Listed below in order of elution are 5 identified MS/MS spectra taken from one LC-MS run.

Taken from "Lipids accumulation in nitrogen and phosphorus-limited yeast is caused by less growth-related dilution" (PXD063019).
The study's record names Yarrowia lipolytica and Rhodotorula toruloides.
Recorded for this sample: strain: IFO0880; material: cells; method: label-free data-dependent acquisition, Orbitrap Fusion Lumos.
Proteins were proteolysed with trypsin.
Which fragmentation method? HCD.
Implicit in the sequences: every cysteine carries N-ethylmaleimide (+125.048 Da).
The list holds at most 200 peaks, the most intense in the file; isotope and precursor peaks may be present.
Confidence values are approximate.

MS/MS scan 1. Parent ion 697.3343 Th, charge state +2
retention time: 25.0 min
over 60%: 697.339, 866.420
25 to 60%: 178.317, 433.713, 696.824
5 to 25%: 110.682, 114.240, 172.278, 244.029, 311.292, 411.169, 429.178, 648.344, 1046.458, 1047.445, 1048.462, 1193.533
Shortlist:
1. VTCVPAQHNSGR (90%)
Molecular formula: C57H92N20O19S; Backbone bonds with an ion: 3 of 11; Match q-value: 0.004; Measured neutral mass: 1392.654 Da
Fragment matches: 411.169 (b3-18); 429.178 (b3); 433.713 (y8^2+); 697.339 (p^2+); 866.420 (y8); 1193.533 (y10)

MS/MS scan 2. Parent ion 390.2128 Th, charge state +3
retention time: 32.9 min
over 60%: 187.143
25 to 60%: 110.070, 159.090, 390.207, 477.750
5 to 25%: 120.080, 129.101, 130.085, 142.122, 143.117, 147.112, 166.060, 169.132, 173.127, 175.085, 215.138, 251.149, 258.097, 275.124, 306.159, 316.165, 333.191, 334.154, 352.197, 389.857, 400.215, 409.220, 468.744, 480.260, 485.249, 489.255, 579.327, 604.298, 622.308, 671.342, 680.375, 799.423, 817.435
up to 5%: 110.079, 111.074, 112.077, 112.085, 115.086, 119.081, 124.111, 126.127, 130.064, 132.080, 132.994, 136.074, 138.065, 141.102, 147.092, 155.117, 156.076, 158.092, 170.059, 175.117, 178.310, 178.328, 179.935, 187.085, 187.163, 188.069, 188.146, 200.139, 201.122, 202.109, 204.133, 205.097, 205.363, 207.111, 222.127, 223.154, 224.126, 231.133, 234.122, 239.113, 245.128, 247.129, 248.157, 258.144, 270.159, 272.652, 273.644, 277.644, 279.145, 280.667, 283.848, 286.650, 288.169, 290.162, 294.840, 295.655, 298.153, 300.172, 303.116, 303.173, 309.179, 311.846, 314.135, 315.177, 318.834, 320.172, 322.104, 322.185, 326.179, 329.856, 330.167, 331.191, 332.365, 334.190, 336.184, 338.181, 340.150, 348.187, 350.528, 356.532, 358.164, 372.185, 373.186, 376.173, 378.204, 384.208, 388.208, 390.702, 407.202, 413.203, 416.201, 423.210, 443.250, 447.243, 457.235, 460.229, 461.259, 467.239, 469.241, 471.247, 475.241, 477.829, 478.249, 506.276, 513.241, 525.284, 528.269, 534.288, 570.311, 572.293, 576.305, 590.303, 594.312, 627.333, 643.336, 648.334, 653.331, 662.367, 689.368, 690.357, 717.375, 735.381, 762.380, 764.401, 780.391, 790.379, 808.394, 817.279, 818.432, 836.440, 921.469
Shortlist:
1. TIHHTVFWK (99%)
Molecular formula: C57H81N15O12; Backbone bonds with an ion: 8 of 8; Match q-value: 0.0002; Measured neutral mass: 1167.617 Da
Fragment matches: 110.070 (imm(H)); 111.074 (imm(H) iso1); 120.080 (imm(F)); 129.101 (y1-18); 130.085 (y1-17); 147.112 (y1); 159.090 (imm(W)); 173.127 (internal TV-28); 187.143 (a2); 188.146 (a2 iso1); 201.122 (internal TV); 215.138 (b2); 223.154 (internal IH-28); 239.113 (internal HT); 245.128 (b4^2+); 247.129 (internal HH-28); 251.149 (internal IH); 275.124 (internal HH); 286.650 (b5-18^2+); 295.655 (b5^2+); 306.159 (internal FW-28); 316.165 (y2-17); 318.834 (y7^3+); 320.172 (internal HTV-18); 333.191 (y2); 334.154 (internal FW); 334.190 (b3-18); 336.184 (b6-18^2+); 338.181 (internal HTV); 352.197 (b3); 356.532 (y8^3+); 358.164 (internal HHT-18); 376.173 (internal HHT); 384.208 (p-18^3+); 388.208 (internal IHH); 400.215 (y6-18^2+); 409.220 (y6^2+); 461.259 (a4); 468.744 (y7-18^2+); 471.247 (b4-18); 475.241 (internal HHTV); 477.750 (y7^2+); 478.249 (y7^2+ iso1); 480.260 (y3); 485.249 (internal HTVF); 489.255 (b4); 525.284 (y8-18^2+); 534.288 (y8^2+); 572.293 (b5-18); 579.327 (y4); 590.303 (b5); 662.367 (y5-18); 680.375 (y5); 689.368 (b6); 799.423 (y6-18); 817.435 (y6); 818.432 (y6 iso1); 836.440 (b7)

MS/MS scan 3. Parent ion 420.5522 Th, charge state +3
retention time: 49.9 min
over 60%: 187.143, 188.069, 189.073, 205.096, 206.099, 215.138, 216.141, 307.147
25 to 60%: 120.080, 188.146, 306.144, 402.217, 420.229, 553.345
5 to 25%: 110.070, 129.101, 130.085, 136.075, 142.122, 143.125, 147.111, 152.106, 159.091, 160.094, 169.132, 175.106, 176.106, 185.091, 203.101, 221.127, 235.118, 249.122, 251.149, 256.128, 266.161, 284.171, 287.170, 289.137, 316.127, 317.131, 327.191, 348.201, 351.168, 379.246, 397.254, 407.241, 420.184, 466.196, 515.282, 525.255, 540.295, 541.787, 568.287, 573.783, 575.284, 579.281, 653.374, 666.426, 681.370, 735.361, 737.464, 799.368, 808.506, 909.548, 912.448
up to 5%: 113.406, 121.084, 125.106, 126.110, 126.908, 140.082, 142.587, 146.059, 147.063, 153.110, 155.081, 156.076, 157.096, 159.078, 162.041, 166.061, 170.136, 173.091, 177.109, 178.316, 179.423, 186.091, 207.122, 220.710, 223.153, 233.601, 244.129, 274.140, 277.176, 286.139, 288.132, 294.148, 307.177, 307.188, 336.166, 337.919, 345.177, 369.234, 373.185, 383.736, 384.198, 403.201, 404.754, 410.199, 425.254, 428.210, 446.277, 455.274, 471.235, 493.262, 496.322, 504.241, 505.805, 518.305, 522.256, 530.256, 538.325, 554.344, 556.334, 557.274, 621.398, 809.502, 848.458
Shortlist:
1. LPHLGYLDGM(ox)K (90%)
Molecular formula: C57H90N14O16S; Backbone bonds with an ion: 10 of 10; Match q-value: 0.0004; Measured neutral mass: 1258.635 Da
Fragment matches: 110.070 (imm(H)); 129.101 (y1-18); 130.085 (y1-17); 136.075 (imm(Y)); 147.111 (y1); 233.601 (y4^2+); 287.170 (y3-64); 294.148 (y2); 348.201 (b3); 351.168 (y3); 466.196 (y4); 515.282 (y5-64); 518.305 (b5); 525.255 (y9^2+); 541.787 (y10-64^2+); 557.274 (b10^2+); 573.783 (y10^2+); 579.281 (y5); 653.374 (a6); 681.370 (b6); 735.361 (y7-64); 799.368 (y7); 912.448 (y8)
Another precursor seems to contribute: FTTTAALGVIHK, charge 3, m/z 420.24; its peaks: 249.122 (b2); 284.171 (y2); 397.254 (y3); 496.322 (y4); 522.256 (b5); 553.345 (y5); 666.426 (y6); 737.464 (y7); 808.506 (y8); 909.548 (y9)

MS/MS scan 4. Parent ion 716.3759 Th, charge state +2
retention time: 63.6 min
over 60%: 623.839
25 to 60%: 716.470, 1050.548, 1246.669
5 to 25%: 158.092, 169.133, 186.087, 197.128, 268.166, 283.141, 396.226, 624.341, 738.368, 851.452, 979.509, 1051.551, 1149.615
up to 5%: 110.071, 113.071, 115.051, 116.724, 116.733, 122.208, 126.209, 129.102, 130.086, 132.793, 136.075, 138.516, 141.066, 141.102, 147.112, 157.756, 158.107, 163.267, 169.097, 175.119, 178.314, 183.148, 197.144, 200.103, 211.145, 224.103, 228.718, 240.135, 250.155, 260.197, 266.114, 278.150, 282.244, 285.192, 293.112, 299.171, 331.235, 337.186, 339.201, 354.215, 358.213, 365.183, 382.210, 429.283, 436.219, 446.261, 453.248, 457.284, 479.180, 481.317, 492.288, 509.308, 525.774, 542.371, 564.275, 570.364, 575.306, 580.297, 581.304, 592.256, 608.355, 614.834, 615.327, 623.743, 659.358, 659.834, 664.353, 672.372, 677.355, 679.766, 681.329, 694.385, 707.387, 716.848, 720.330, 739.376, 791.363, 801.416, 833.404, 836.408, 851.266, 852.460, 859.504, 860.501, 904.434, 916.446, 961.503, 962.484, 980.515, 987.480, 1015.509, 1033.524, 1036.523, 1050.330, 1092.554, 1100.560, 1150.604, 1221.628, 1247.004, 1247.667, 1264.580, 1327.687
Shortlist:
1. NAPVAQLYEDAIK (99%)
Molecular formula: C64H102N16O21; Backbone bonds with an ion: 12 of 12; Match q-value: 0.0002; Measured neutral mass: 1430.737 Da
Fragment matches: 129.102 (y1-18); 130.086 (y1-17); 136.075 (imm(Y)); 147.112 (y1); 158.092 (a2); 169.133 (internal PV-28); 186.087 (b2); 197.128 (internal PV); 200.103 (internal AQ); 260.197 (y2); 266.114 (b3-17); 268.166 (internal APV); 283.141 (b3); 293.112 (internal YE); 299.171 (internal VAQ); 331.235 (y3); 339.201 (internal APVA); 354.215 (a4); 365.183 (b4-17); 382.210 (b4); 396.226 (internal PVAQ); 436.219 (b5-17); 446.261 (y4); 453.248 (b5); 479.180 (internal YEDA); 509.308 (internal PVAQL); 525.774 (y9^2+); 564.275 (b6-17); 575.306 (y5); 581.304 (b6); 614.834 (y11-18^2+); 615.327 (y11-17^2+); 623.839 (y11^2+); 624.341 (y11^2+ iso1); 659.358 (y12^2+); 672.372 (internal PVAQLY); 694.385 (b7); 738.368 (y6); 739.376 (y6 iso1); 851.452 (y7); 852.460 (y7 iso1); 961.503 (y8-18); 962.484 (y8-17); 979.509 (y8); 980.515 (y8 iso1); 1033.524 (y9-17); 1050.548 (y9); 1051.551 (y9 iso1); 1149.615 (y10); 1246.669 (y11); 1247.667 (y11 iso1)
Another precursor seems to contribute: APCSLCPPAAPR, charge 2, m/z 716.84; its peaks: 169.097 (b2); 175.119 (y1); 608.355 (y6); 836.408 (y7); 1036.523 (y9); 1264.580 (y10)

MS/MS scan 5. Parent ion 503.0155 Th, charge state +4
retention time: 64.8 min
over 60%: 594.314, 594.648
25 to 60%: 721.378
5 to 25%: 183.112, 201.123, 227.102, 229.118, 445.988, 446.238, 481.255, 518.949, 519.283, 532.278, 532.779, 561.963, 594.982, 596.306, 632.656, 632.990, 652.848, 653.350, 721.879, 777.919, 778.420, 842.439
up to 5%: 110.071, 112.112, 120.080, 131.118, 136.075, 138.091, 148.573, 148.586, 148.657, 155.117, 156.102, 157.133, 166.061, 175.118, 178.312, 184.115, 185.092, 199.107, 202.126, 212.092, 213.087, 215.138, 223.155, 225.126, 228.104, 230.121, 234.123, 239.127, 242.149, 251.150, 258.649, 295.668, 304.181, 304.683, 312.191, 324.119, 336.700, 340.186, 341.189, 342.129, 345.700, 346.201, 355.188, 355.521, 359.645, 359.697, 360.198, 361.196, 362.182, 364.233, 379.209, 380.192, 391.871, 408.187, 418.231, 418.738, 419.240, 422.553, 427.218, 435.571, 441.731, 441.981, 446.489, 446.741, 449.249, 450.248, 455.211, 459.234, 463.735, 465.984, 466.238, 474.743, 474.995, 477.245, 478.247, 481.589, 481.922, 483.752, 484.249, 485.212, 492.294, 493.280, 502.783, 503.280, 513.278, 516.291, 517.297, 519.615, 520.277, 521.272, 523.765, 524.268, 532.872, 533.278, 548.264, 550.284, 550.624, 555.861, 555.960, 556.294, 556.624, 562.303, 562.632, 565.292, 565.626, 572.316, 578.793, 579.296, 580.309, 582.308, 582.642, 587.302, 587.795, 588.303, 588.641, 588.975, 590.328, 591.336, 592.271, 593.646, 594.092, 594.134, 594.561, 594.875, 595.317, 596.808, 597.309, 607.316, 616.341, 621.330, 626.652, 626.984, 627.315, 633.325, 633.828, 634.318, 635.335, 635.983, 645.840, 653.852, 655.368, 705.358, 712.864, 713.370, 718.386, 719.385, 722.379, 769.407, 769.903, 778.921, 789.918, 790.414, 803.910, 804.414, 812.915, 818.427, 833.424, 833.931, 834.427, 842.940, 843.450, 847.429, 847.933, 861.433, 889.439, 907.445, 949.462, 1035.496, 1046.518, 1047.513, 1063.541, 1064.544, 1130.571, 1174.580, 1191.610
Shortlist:
1. LDPEIHLQPMYRPPFR (99%)
Molecular formula: C93H141N25O23S; Backbone bonds with an ion: 14 of 15; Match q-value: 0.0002; Measured neutral mass: 2008.033 Da
Fragment matches: 110.071 (imm(H)); 120.080 (imm(F)); 136.075 (imm(Y)); 175.118 (y1); 185.092 (internal DP-28); 199.107 (internal PE-28); 201.123 (a2); 202.126 (a2 iso1); 213.087 (internal DP); 223.155 (internal IH-28); 227.102 (internal PE); 228.104 (internal PE iso1); 229.118 (b2); 230.121 (b2 iso1); 242.149 (internal LQ); 251.150 (internal IH); 258.649 (y4^2+); 324.119 (internal DPE-18); 336.700 (y5^2+); 340.186 (internal PEI); 341.189 (internal PEI iso1); 342.129 (internal DPE); 355.188 (y8^3+); 355.521 (y8^3+ iso1); 362.182 (internal EIH-18); 364.233 (internal IHL); 379.209 (internal HLQ); 380.192 (internal EIH); 418.231 (y6^2+); 419.240 (y3); 427.218 (a4); 435.571 (y10^3+); 445.988 (y14^4+); 446.238 (y14^4+ iso1); 446.489 (y14^4+ iso2); 446.741 (y14^4+ iso3); 455.211 (b4); 474.743 (y15^4+); 474.995 (y15^4+ iso1); 477.245 (internal PEIH); 478.247 (internal PEIH iso1); 481.255 (y11^3+); 481.589 (y11^3+ iso1); 481.922 (y11^3+ iso2); 483.752 (y7^2+); 484.249 (y7^2+ iso1); 492.294 (internal IHLQ); 513.278 (b9-18^2+); 516.291 (y4); 517.297 (y4 iso1); 518.949 (y12^3+); 519.283 (y12^3+ iso1); 519.615 (y12^3+ iso2); 523.765 (y8-17^2+); 524.268 (y8-17^2+ iso1); 532.278 (y8^2+); 532.779 (y8^2+ iso1); 533.278 (y8^2+ iso2); 548.264 (internal PMYR); 550.284 (b5-18); 561.963 (y13^3+); 562.303 (y13^3+ iso1); 562.632 (y13^3+ iso2); 578.793 (b10-18^2+); 579.296 (b10-18^2+ iso1); 587.795 (b10^2+); 590.328 (internal PEIHL); 591.336 (internal PEIHL iso1); 594.314 (y14^3+); 594.648 (y14^3+ iso1); 594.982 (y14^3+ iso2); 595.317 (y14^3+ iso3); 596.306 (y9^2+); 596.808 (y9^2+ iso1); 597.309 (y9^2+ iso2); 632.656 (y15^3+); 632.990 (y15^3+ iso1); 633.325 (y15^3+ iso2); 652.848 (y10^2+); 653.350 (y10^2+ iso1); 653.852 (y10^2+ iso2); 655.368 (y5-17); 705.358 (b6); 712.864 (y11-17^2+); 713.370 (y11-17^2+ iso1); 718.386 (internal PEIHLQ); 719.385 (internal PEIHLQ iso1); 721.378 (y11^2+); 721.879 (y11^2+ iso1); 722.379 (y11^2+ iso2); 769.407 (y12-17^2+); 769.903 (y12-17^2+ iso1); 777.919 (y12^2+); 778.420 (y12^2+ iso1); 778.921 (y12^2+ iso2); 842.439 (y13^2+); 842.940 (y13^2+ iso1); 949.462 (y7-17); 1046.518 (y8-17); 1047.513 (y8-17 iso1); 1063.541 (y8); 1064.544 (y8 iso1); 1174.580 (b10); 1191.610 (y9)